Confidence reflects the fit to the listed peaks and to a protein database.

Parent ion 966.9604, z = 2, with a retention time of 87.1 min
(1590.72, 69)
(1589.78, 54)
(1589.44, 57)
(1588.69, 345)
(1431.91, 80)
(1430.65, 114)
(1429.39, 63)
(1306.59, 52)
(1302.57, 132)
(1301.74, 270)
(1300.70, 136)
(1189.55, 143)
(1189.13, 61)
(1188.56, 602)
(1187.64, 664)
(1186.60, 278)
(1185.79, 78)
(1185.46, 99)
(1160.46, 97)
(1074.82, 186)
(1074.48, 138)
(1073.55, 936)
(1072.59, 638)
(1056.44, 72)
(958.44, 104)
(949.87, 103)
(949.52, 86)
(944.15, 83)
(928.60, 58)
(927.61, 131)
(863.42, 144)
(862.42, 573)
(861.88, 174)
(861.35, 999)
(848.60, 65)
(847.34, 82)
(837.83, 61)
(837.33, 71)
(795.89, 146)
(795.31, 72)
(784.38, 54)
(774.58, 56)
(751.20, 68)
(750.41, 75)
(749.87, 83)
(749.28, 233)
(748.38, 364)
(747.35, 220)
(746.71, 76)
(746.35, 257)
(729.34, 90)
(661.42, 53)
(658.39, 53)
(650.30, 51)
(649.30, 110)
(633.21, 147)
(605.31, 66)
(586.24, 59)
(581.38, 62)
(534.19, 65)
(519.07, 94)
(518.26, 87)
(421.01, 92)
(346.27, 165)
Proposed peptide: IVMC(+57.02)EIDPQVC(+57.02)EIAQK
Confidence: 0.99
Other candidates: none
Mods: carbamidomethylation on C4 and carbamidomethylation on C11 | Theoretical neutral mass: 1931.9155 Da | Precursor mass error: -4.8 ppm | Intensity explained: 40% | Bond coverage: 7 of 15 | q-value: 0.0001 | From protein: PABS domain-containing protein (AB1Y20_012565, A0AB34IJR8) | Observed mass: 1931.906 Da
Assigned peaks: y3 346.27, a5 605.31, b5 633.21, b6-NH3 729.34, b6 746.35, y6 748.38, y7 847.34, b7 861.35, b8 958.44, y9 1072.59, b10 1185.46, y10 1187.64, y10 13C 1188.56, y11 1300.70

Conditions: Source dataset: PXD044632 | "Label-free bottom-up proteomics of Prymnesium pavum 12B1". Organism of origin: Prymnesium parvum. Recorded for this sample: strain: 12B1; material: lyophilized cell pellet; extract: tryptic peptides (urea/SDS lysate). Digest: trypsin. The instrument in this experiment was Orbitrap Fusion; ions were fragmented by CID. MS2 resolution: low (0.5 m/z tolerance).